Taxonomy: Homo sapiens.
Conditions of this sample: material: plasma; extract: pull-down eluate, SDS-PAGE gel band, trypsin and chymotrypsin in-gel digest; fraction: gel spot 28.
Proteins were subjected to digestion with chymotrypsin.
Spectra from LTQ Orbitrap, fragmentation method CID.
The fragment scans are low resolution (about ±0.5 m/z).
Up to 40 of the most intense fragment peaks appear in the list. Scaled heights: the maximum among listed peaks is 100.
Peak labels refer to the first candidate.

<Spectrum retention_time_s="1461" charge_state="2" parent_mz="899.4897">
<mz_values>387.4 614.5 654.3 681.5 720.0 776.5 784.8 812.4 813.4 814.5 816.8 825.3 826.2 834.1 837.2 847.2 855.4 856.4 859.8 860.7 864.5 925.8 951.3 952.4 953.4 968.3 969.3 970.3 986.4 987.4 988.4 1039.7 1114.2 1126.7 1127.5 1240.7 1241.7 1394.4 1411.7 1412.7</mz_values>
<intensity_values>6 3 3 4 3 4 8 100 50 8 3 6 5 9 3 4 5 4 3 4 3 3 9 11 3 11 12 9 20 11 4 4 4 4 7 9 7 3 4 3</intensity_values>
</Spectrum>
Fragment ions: [(387.4, "y3 +RVL"), (614.5, "y5 +NL"), (812.4, "y7 +PT"), (1039.7, "y9 +NI"), (1126.7, "y10 +S"), (1240.7, "y11 +N"), (986.4, "b9"), (1411.7, "b13"), (654.3, "b6-H2O"), (855.4, "b8-H2O"), (968.3, "b9-H2O"), (969.3, "b9-NH3"), (834.1, "b15 2+ or y15-H2O 2+"), (813.4, "y7 isotope"), (970.3, "b9-NH3 isotope"), (987.4, "b9 isotope"), (1241.7, "y11 isotope"), (1412.7, "b13 isotope")]
Likeliest peptide: IDETVNSNIPTNLRVL
ID confidence: secure, 99%
Modifications: none; Molecular formula: C77H132N22O27; Precursor error: +0.9 ppm; Cleavages seen: 6 of 15; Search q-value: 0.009; Source protein: Fibrinogen beta chain (FGB, P02675); Protein's organism: Homo sapiens; Neutral mass: 1796.965 Da; Order not shown by the fragments: I1-V5, N8-I9, P10-T11, N12-L13, R14-L16